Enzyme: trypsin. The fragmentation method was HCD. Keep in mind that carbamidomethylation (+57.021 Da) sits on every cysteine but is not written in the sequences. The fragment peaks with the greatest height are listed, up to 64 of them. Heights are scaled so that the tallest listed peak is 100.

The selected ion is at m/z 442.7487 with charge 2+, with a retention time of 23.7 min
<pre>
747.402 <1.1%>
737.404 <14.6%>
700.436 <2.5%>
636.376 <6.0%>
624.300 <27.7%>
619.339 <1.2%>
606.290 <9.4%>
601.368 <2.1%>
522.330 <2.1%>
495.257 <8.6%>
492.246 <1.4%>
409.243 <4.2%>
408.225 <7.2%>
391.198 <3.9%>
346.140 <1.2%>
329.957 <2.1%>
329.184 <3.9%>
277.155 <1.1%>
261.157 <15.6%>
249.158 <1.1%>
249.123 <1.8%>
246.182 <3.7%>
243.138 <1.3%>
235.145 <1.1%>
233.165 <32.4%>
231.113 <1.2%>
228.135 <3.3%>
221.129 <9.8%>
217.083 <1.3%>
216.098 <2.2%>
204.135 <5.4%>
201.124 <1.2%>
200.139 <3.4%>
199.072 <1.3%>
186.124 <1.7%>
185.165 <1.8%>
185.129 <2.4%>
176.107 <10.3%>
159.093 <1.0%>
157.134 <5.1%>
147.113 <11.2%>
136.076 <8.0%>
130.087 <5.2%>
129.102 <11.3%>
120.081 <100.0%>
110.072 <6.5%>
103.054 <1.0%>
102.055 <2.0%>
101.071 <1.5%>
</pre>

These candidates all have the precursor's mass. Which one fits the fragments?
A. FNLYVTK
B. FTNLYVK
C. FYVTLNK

Option B. b and y ions matched: 2 for A, 6 for B and 3 for C.

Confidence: 0.98
Marked peaks: [(120.081, "Imm-F"), (129.102, "y1-H2O"), (130.087, "y1-NH3"), (136.076, "Imm-Y"), (147.113, "y1"), (200.139, "int NL-CO"), (216.098, "int TN"), (221.129, "a2"), (228.135, "int NL"), (231.113, "b2-H2O"), (246.182, "y2"), (249.123, "b2"), (249.158, "int LY-CO"), (277.155, "int LY"), (329.184, "int TNL"), (346.140, "b3-NH3"), (391.198, "int NLY"), (409.243, "y3"), (492.246, "int TNLY"), (522.330, "y4"), (619.339, "y5-NH3"), (636.376, "y5")]